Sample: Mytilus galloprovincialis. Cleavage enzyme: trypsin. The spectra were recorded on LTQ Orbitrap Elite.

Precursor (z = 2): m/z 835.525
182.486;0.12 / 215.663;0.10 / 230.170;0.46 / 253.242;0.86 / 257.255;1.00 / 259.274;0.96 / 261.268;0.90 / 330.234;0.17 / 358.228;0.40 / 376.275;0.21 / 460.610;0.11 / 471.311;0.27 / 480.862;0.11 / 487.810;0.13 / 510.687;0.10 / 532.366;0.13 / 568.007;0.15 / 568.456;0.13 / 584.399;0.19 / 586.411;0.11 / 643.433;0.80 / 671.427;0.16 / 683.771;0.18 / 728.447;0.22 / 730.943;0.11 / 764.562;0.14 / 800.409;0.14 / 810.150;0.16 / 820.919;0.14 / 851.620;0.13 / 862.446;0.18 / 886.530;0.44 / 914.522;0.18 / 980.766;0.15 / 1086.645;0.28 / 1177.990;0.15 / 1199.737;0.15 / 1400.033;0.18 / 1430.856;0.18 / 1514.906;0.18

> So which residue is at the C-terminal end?
Lysine [K].

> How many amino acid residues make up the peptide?
The peptide has 11 residues.

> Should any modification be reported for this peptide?
Yes (a TMT 6/10/11-plex tag on the N-terminus and a TMT 6/10/11-plex tag on K11).

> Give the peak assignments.
376.275,y1
586.411,y3
643.433,y4
1086.645,y8
1199.737,y9
358.228,b1
471.311,b2
584.399,b3
671.427,b4
728.447,b5
914.522,b6
330.234,a1
886.530,a6
230.170,tag ion

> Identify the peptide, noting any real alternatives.
[TMT6plex]-QLLSGWIGPIK[TMT6plex] (99%)

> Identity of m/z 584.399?
The peak at m/z 584.399 comes from b3, that is, the first 3 residues (QLL), charge 1+.

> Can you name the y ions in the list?
y1, y3, y4, y8 and y9.

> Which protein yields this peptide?
Neural cell adhesion molecule (MGAL_10B029499, A0A8B6EE91), residues 665 to 675.